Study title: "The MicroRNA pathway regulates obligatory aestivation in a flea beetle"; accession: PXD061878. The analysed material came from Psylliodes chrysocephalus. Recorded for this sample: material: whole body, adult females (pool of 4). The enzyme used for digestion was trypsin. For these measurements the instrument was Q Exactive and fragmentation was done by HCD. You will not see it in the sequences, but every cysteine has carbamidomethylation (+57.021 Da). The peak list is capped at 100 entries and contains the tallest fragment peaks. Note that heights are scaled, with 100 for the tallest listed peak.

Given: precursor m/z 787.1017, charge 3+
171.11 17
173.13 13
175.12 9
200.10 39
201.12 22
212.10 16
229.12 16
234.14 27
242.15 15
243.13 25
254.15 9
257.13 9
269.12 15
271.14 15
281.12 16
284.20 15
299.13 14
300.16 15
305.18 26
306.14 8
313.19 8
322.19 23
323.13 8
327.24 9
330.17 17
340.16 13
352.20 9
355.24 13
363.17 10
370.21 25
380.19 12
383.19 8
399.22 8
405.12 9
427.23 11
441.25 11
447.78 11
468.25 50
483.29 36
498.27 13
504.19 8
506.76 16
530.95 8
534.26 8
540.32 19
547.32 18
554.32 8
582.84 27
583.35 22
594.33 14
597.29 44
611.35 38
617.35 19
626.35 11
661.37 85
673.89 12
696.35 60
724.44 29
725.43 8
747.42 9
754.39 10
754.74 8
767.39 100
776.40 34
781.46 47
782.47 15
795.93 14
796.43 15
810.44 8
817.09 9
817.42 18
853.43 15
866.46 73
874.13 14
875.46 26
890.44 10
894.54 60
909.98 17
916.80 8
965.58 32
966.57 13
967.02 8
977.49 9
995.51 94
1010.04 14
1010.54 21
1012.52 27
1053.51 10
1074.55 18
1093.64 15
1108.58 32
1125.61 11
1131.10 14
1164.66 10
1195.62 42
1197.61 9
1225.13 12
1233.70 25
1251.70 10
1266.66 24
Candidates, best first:
1) IGIAGQALGIAQASLEVAVEYASK | 99%
Mods: none | Formula: C105H175N27O34 | Calculated mass: 2358.2795 Da | Intensity explained: 57% | Backbone bonds with an ion: 20 of 23 | Protein match: Short-chain specific acyl-CoA dehydrogenase, mitochondrial (PSYICH_LOCUS10428, A0A9P0GGQ0) | Species: Psylliodes chrysocephalus | Order not shown by the fragments: I1-G2, G5-Q6, S23-K24
Annotation:
| m/z | ion |
|---|---|
| 171.11 | b(2)+ |
| 173.13 | int. SL-CO |
| 200.10 | int. QA |
| 201.12 | int. SL |
| 229.12 | int. EV |
| 234.14 | y(2)+ |
| 242.15 | int. GIA |
| 243.13 | int. LE |
| 257.13 | int. AGQ |
| 271.14 | int. AQA |
| 284.20 | b(3)+ |
| 300.16 | int. EVA |
| 305.18 | y(3)+ |
| 313.19 | int. QAL |
| 327.24 | a(4)+ |
| 330.17 | int. SLE |
| 355.24 | b(4)+ |
| 370.21 | int. IAGQ |
| 399.22 | int. EVAV |
| 468.25 | y(4)+ |
| 540.32 | b(6)+ |
| 583.35 | a(7)+ |
| 594.33 | b(7)-NH3+ |
| 597.29 | y(5)+ |
| 611.35 | b(7)+ |
| 696.35 | y(6)+ |
| 724.44 | b(8)+ |
| 767.39 | y(7)+ |
| 781.46 | b(9)+ |
| 866.46 | y(8)+ |
| 894.54 | b(10)+ |
| 965.58 | b(11)+ |
| 977.49 | y(9)-H2O+ |
| 995.51 | y(9)+ |
| 1093.64 | b(12)+ |
| 1108.58 | y(10)+ |
| 1164.66 | b(13)+ |
| 1195.62 | y(11)+ |
| 1233.70 | b(14)-H2O+ |
| 1251.70 | b(14)+ |
| 1266.66 | y(12)+ |